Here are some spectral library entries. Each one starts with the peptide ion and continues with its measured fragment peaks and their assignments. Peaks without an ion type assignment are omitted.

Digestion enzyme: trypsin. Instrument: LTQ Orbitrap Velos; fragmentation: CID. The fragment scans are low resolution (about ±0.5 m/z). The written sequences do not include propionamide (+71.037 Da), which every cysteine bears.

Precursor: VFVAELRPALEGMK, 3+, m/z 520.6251
657.6/1000 <y12++>
608.0/239 <y11++>
731.2/142 <y13++>
247.1/60 <b2>
219.1/53 <a2>
508.0/50 <y9++>
408.4/48 <b7++>
572.6/41 <y10++>
745.5/36 <y7>
746.5/11 <y7 M+1>
Conf.: 99%

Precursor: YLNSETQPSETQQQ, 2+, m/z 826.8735
817.4/1000 <y7>
836.4/205 <b7>
800.4/105 <y7-NH3>
1149.5/86 <b10>
799.4/69 <y7-H2O>
945.5/62 <y8>
1046.6/50 <y9>
504.3/40 <y4>
690.3/31 <b6-H2O>
1378.8/29 <b12>
708.3/28 <b6>
607.3/28 <b5>
1020.5/26 <b9>
1506.7/22 <b13>
1250.5/21 <b11>
633.3/12 <y5>
Conf.: 99%

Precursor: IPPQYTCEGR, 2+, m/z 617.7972
561.5/1000 <y9++>
1024.5/311 <y8>
512.9/301 <y8++>
1025.5/145 <y8 M+1>
599.4/61 <b5>
799.3/40 <y6>
636.4/24 <y5>
211.1/24 <b2>
800.4/13 <y6 M+1>
535.3/10 <y4>
Conf.: 99%

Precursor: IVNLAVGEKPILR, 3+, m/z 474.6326
605.6/1000 <y11++>
655.1/152 <y12++>
548.6/53 <y10++>
492.0/45 <y9++>
185.1/43 <a2>
213.1/41 <b2>
456.5/24 <y8++>
Conf.: 99%

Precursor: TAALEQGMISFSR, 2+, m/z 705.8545
496.3/1000 <y4>
797.4/977 <y7>
925.5/886 <y8>
1054.5/764 <y9>
915.4/645 <b9>
696.6/506 <p-H2O++>
609.4/489 <y5>
620.0/483 <y11++>
926.5/392 <y8 M+1>
798.5/305 <y7 M+1>
409.2/281 <y3>
802.4/261 <b8>
614.2/248 <b6>
740.5/241 <y6>
1055.6/241 <y9 M+1>
584.5/204 <y10++>
486.3/190 <b5>
916.6/188 <b9 M+1>
897.5/184 <b9-H2O>
1167.7/180 <y10>
244.1/177 <b3>
596.3/162 <b6-H2O>
610.4/159 <y5 M+1>
497.4/150 <y4 M+1>
784.4/142 <b8-H2O>
1002.6/133 <b10>
357.1/132 <b4>
468.3/132 <b5-H2O>
262.2/125 <y2>
615.0/101 <b6 M+1>
329.3/97 <a4>
671.4/96 <b7>
1168.7/88 <y10 M+1>
898.6/87 <b9-H2O M+1>
1149.6/80 <b11>
653.5/77 <b7-H2O>
Conf.: 99%